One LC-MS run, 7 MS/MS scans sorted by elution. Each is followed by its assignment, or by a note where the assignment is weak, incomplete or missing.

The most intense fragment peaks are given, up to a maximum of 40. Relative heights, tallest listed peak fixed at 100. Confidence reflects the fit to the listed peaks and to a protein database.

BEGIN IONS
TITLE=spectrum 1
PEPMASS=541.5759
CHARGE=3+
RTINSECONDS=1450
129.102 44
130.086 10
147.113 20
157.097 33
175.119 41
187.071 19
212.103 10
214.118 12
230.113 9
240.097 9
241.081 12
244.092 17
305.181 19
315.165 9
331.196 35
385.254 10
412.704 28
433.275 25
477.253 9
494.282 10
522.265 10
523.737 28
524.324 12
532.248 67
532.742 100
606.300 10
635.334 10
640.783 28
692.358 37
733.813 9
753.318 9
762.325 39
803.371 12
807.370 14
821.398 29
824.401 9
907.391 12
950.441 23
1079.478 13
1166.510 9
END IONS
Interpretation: VGGEGGSEEEGSDKSAK, 75%
Peaks accounted for:
129.102  a2
762.325  y16 2+
692.358  y7
157.097  b2
821.398  y8
640.783  y13 2+
433.275  y4
950.441  y9
147.113  y1
305.181  y3
187.071  GE internal
244.092  GGE internal
1079.478  y10
214.118  b3
635.334  y6
130.086  y1-NH3
753.318  y16-H2O 2+
733.813  y15 2+
1166.510  y11

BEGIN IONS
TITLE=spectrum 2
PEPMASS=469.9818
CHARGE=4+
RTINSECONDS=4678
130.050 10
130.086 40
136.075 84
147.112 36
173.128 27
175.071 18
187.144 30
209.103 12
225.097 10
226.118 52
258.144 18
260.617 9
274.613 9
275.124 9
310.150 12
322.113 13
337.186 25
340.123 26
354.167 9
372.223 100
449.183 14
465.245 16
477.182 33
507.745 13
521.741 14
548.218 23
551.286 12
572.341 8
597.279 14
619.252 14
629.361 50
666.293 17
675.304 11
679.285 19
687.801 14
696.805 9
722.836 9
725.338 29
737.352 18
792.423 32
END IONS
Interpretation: DSHHAARTAHYGSLPQK as its M+1 isotope, 90%
Mods: none
Calculated monoisotopic mass: 1874.9136 Da
Explained intensity: 70%
Stretches of unproven order: D1-H3, T8-A9, S13-L14, P15-Q16
Peaks accounted for:
372.223  y3
136.075  imm. Y
226.118  PQ internal
629.361  y6
130.086  y1-NH3
147.112  y1
477.182  b4
792.423  y7
340.123  b3
548.218  b5
258.144  y2-NH3
175.071  a2
465.245  y8 2+
619.252  b6
687.801  b13-NH3 2+
322.113  b3-H2O
209.103  HA internal
310.150  TAH internal
551.286  y10 2+
225.097  SH internal
275.124  HH internal
274.613  b5 2+
572.341  y5

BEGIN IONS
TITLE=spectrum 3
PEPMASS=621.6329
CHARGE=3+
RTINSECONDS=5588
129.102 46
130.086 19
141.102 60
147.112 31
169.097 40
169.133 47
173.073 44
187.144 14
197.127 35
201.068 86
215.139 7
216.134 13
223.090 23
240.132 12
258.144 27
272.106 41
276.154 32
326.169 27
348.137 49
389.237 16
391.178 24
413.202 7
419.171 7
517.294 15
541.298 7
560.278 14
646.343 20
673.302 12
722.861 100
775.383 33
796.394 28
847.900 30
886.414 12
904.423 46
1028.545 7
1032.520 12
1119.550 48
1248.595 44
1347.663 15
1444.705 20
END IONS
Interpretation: APCFPVESKEEEQIEK, 99%
Mods: none
Calculated monoisotopic mass: 1861.8768 Da
Precursor mass error: +0.0 ppm
Explained intensity: 95%
Stretches of unproven order: A1-P2
Peaks accounted for:
722.861  y12 2+
201.068  PC internal
141.102  a2
348.137  PCF internal
1119.550  y9
169.133  PV-CO internal
129.102  y1-H2O
904.423  y7
1248.595  y10
173.073  PC-CO internal
272.106  b3
169.097  b2
197.127  PV internal
775.383  y6
276.154  y2
147.112  y1
847.900  y14 2+
796.394  y13 2+
326.169  PVE internal
258.144  y2-H2O
391.178  a4
646.343  y5
1444.705  y12
130.086  y1-NH3
389.237  y3
1347.663  y11
517.294  y4
560.278  y9 2+
216.134  SK internal
886.414  y7-H2O
1032.520  y8
673.302  PCFPVE internal
541.298  PVESK internal
413.202  PVES internal
419.171  b4

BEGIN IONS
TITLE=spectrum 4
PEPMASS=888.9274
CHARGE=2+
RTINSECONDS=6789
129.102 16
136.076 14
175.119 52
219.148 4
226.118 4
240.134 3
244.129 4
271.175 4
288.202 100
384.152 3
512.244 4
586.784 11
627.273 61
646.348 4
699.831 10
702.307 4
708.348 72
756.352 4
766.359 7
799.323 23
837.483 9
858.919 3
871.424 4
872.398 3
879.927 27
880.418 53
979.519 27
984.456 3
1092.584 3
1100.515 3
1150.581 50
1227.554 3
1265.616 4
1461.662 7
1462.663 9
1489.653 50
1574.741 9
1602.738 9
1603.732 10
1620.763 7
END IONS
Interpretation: VFDKDGNGYISAAELR, carrying a sodium ion in place of a proton (+21.982 Da) at an undetermined site, 40%
Peaks accounted for:
288.202  y2
627.273  b5
880.418  parent-NH3 2+
175.119  y1
1150.581  y11
1489.653  b14
879.927  parent-H2O 2+
979.519  y9
136.076  imm. Y
1603.732  b15 iso1
1574.741  a15
1462.663  a14 iso1
1602.738  b15
1461.662  a14
219.148  a2
271.175  y2-NH3
646.348  y6
244.129  KD internal
512.244  b4
1265.616  y12
384.152  b3

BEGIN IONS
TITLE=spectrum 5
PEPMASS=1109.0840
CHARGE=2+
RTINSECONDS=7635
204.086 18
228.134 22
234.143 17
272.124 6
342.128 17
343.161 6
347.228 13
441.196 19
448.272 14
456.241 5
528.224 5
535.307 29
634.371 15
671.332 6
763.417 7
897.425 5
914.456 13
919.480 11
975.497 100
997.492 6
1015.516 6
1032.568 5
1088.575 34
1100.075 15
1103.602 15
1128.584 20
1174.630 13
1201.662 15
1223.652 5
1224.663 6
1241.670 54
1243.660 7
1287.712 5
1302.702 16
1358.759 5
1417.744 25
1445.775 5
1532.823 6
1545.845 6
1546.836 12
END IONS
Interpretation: LNLDNTKDTLLPDEVSTLSK as its M+1 isotope, 99%
Mods: none
Calculated monoisotopic mass: 2215.1584 Da
Explained intensity: 83%
Stretches of unproven order: L1-N2, L3-D4, N5-T6, P12-D13, S19-K20
Peaks accounted for:
975.497  y9
1241.670  b11
1088.575  y10
535.307  y5
1417.744  y13
228.134  b2
1128.584  b10
441.196  PDEV internal
234.143  y2
342.128  PDE internal
1302.702  y12
1100.075  parent-NH3 2+
634.371  y6
1201.662  y11
448.272  y4
347.228  y3
914.456  b8
1546.836  y14 iso1
763.417  y7
997.492  b9-H2O
343.161  NLD internal
1224.663  b11-H2O iso1
671.332  b6
1545.845  y14
456.241  b4
1223.652  b11-H2O
528.224  PDEVS internal
897.425  b8-NH3

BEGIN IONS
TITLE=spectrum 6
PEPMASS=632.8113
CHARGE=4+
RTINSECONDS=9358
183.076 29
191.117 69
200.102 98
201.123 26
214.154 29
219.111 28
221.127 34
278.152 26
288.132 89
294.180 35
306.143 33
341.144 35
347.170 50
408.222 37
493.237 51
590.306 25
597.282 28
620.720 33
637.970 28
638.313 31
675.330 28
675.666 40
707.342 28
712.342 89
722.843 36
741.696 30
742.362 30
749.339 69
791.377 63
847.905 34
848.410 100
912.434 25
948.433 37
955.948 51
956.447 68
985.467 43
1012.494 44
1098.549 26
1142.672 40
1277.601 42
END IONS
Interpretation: GTFAQLSELHCDKLHVDPENFK, 99%
Mods: none
Calculated monoisotopic mass: 2527.2166 Da
Precursor mass error: -0.2 ppm
Explained intensity: 68%
Stretches of unproven order: G1-F3, A4-Q5, E8-L9, C11-K13, D17-E19, F21-K22
Peaks accounted for:
848.410  y7
200.102  AQ internal
288.132  b3-H2O
749.339  y6
191.117  FA-CO internal
956.447  y16 2+ iso1
791.377  y13 2+
955.948  y16 2+
493.237  y8 2+
347.170  FAQ internal
1012.494  y17 2+
985.467  y8
675.666  y17 3+ iso1
408.222  y3
722.843  y12 2+
341.144  PEN internal
294.180  y2
306.143  b3
741.696  y19 3+
675.330  y17 3+
219.111  FA internal
1098.549  y9
201.123  LS internal
912.434  y15 2+

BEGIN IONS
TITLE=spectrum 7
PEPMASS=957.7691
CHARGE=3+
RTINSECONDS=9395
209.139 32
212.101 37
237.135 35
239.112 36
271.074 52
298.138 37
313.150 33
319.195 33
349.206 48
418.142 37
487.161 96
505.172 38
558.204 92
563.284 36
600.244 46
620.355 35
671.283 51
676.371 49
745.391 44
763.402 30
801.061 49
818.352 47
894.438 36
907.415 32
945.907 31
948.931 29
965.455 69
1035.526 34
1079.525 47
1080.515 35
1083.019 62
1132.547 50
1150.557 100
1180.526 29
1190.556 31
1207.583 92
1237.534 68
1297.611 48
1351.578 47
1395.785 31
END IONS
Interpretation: HTGPGILSMANAGPNTNGS[Phospho]QFFIC[Carbamidomethyl]TAK, 55%; else HTGPGILSMANAGPNT[Phospho]NGSQFFIC[Carbamidomethyl]TAK, 15%
The fragments leave the site open.
Peaks accounted for, assuming the first:
1150.557  b12
1207.583  b13
1132.547  b12-H2O
676.371  b7
1079.525  b11
745.391  b8-H2O
212.101  GPG internal
239.112  b2
894.438  b9
563.284  b6
319.195  y3
313.150  PNT internal
1190.556  b13-NH3
763.402  b8

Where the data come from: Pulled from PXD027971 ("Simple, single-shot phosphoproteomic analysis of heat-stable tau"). The study covers Macaca mulatta and Rattus norvegicus. Sample details: material: dorsolateral prefrontal cortex; time: 19.5 years of age; age group: aged, low tau phosphorylation; extract: heat-stable fraction, total lysate (unenriched). Protease: trypsin. The experiment used Q Exactive as its mass spectrometer.